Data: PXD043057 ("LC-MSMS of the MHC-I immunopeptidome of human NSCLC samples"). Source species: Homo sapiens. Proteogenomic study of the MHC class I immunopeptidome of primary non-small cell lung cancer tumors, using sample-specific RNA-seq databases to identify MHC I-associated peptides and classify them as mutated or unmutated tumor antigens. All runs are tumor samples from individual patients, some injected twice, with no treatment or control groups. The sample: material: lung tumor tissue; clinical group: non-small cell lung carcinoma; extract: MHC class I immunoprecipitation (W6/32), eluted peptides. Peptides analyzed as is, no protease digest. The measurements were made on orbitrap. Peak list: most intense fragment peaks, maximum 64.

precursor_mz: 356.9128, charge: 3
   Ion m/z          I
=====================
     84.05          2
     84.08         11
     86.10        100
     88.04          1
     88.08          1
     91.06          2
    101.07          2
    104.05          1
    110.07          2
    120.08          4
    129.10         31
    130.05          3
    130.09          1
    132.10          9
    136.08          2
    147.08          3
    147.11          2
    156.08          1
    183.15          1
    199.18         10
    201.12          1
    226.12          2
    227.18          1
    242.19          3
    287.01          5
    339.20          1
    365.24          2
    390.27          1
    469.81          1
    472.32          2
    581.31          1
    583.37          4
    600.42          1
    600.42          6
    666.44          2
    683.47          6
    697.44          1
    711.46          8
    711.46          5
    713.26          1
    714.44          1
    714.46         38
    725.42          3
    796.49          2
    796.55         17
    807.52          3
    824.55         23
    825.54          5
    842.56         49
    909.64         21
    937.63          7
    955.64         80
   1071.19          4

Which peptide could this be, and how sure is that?
ILKNKRAIL (99%)

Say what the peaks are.
132.10 -> y1+; 472.32 -> y4+; 600.42 -> y5+; 714.46 -> y6+; 842.56 -> y7+; 955.64 -> y8+; 227.18 -> b2+; 824.55 -> b7+; 937.63 -> b8+; 697.44 -> y6-NH3+; 825.54 -> y7-NH3+; 469.81 -> y8-NH3++; 807.52 -> b7-NH3+; 199.18 -> a2+; 796.55 -> a7+; 909.64 -> a8+; 242.19 -> internal LK; 84.08 -> imm(K-NH3); 86.10 -> imm(L/I)

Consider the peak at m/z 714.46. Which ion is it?
The ion y6+ gives the peak at m/z 714.46; it corresponds to the last 6 residues (NKRAIL), charge 1+.

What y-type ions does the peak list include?
y1, y4, y5, y6, y7 and y8.

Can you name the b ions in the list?
b2, b7 and b8.